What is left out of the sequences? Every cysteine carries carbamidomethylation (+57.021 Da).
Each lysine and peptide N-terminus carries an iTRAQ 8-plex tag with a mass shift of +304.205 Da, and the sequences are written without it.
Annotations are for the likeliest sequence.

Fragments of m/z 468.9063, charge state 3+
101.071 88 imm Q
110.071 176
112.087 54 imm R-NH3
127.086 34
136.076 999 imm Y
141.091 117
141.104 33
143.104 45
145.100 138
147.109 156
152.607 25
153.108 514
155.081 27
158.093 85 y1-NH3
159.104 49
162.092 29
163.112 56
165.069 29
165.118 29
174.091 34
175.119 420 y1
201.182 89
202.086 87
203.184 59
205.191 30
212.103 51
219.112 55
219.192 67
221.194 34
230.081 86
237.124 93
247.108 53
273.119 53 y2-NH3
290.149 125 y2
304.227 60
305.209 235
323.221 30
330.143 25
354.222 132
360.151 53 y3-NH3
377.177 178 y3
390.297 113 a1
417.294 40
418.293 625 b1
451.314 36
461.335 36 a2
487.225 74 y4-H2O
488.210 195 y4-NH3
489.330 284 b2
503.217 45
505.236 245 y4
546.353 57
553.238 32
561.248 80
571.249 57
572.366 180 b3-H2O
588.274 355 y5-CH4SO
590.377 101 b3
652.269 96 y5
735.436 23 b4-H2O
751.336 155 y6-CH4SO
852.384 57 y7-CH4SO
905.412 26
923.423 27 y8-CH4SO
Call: IATYM(ox)QSDR, confident
PTMs: oxidation on M5; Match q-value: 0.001; Measured neutral mass: 1403.697 Da; Residues the ladder does not order: none

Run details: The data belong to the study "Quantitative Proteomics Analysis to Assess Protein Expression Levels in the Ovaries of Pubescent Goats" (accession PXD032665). Species of origin: Capra hircus. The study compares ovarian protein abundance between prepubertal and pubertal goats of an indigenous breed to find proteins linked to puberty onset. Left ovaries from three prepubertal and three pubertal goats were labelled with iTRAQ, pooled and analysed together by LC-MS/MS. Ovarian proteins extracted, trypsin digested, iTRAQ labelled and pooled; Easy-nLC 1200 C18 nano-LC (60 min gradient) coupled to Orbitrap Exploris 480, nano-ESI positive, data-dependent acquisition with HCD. The sample: strain: Anhui white goat; material: ovary; itraq mix: prepubertal and pubertal ovaries. The proteins had been digested by trypsin.